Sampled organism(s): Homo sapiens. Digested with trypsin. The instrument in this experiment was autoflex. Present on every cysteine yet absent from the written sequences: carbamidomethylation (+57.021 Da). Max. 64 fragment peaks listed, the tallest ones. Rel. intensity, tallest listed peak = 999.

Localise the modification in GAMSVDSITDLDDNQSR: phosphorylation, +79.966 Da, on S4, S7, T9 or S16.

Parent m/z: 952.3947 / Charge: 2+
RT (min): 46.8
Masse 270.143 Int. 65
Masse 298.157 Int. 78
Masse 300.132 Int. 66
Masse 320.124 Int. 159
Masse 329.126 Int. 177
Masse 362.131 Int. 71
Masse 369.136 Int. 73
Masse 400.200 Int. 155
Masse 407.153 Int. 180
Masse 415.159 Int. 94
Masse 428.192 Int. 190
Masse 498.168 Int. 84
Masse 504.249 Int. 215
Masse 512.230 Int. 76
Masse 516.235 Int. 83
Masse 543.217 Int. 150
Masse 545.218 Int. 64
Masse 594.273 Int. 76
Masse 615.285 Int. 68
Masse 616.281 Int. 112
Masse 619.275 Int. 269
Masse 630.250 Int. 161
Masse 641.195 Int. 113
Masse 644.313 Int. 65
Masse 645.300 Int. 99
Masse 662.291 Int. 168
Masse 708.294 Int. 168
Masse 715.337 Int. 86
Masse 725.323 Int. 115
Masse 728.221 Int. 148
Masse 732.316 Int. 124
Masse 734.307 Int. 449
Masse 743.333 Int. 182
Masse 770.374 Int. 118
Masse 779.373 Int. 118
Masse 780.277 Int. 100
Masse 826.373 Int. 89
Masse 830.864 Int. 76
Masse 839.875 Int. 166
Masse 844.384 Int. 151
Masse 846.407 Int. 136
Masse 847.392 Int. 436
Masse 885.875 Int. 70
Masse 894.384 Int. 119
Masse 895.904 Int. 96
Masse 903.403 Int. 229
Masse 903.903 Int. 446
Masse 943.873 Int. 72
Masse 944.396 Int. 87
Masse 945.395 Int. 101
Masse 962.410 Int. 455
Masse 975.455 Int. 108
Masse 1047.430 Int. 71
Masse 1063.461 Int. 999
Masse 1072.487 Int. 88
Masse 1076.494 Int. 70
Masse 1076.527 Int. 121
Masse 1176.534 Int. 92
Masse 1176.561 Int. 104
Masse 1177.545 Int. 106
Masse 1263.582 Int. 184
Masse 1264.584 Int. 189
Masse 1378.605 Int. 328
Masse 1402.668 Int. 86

site: S4 | peptide: GAMS[Phospho]VDSITDLDDNQSR. S4 fits b6 at 641.195, y11 at 1263.582 and y12 at 1378.605; the alternative, S7, fails to. y9 at 1063.461, y11 at 1263.582 and y12 at 1378.605 can be matched with the modification on S4, but not with it on T9. The modification must be on S4, not on S16, to fit y6 at 734.307, y8 at 962.410 and y9 at 1063.461.

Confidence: confident
Fragment matches:
- 1063.461: y9
- 962.410: y8
- 734.307: y6
- 903.903: precursor-H3PO4(2+) isotope
- 847.392: y7
- 1378.605: y12
- 619.275: y5
- 903.403: precursor-H3PO4(2+)
- 504.249: y4
- 428.192: b5-H3PO4
- 1264.584: y11 isotope
- 1263.582: y11
- 743.333: b8-H3PO4
- 329.126: b4-H3PO4
- 630.250: b7-H3PO4
- 844.384: b9-H3PO4
- 543.217: b6-H3PO4
- 728.221: b7
- 641.195: b6
- 1176.561: y10
- 945.395: y8-NH3
- 1072.487: b11-H3PO4
- 944.396: y8-H2O
- 943.873: precursor-NH3(2+)